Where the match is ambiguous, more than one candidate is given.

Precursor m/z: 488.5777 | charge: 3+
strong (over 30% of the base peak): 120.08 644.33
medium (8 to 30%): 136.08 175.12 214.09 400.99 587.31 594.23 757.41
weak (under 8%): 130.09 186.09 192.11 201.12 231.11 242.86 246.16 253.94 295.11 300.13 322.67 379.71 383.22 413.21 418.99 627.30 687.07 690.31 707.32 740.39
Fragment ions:
  175.12 y1
  246.16 y2
  383.22 y3
  192.11 y3++
  587.31 y5
  644.33 y6
  322.67 y6++
  757.41 y7
  295.11 b2
  594.23 b5
  707.32 b6
  627.30 y6-NH3
  740.39 y7-NH3
  231.11 b2-CH4SO
  300.13 internal ANN
  120.08 imm F
Peptide matches:
1. FM[Oxidation]ANNLIGGFHAR (0.99)
Modifications: oxidation on M2 | Calculated monoisotopic mass: 1462.7140 Da | Precursor mass error: -1.8 ppm | Explained intensity: 74% | Bonds covered: 8 of 12 | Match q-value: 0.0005 | Protein's organism: Aspergillus oryzae | Neutral mass: 1462.711 Da | Termini: one end was not made by the enzyme

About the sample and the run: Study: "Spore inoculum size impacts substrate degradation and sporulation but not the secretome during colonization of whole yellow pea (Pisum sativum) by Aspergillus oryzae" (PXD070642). Species listed for the study: Lathyrus oleraceus and Aspergillus oryzae RIB40. The sample: material: aqueous extract of colonized pea; time: 7 days; medium: whole yellow pea (solid-state fermentation). Protease for the digest: trypsin. Analysis was carried out on Orbitrap Exploris 480.